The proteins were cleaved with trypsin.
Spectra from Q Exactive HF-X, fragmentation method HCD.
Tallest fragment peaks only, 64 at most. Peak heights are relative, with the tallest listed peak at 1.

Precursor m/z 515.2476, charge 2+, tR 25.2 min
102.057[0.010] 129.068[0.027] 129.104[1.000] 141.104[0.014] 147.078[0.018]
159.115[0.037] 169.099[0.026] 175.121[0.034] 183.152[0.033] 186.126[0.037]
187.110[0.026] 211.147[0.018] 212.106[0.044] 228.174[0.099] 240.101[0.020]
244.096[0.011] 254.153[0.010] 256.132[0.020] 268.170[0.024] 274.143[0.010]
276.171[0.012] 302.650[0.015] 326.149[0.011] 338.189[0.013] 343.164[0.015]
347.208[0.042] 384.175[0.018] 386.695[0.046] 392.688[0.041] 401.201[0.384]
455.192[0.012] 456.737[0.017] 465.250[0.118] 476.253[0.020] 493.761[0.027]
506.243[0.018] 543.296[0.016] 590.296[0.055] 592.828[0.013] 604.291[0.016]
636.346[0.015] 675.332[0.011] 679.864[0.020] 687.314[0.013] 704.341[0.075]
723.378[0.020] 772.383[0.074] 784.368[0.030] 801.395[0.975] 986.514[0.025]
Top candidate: EQPAHEYR
Confidence: likely, 80%
Alternative assignments: another sequence or form, long shot, 20%
Peak annotations: a(1) at 102.057; y(1) at 175.121; b(2)-H2O at 240.101; y(4)++ at 302.650; y(2) at 338.189; y(6)++ at 386.695; prec-H2O++ at 506.243; y(4) at 604.291; y(5) at 675.332; y(6) at 772.383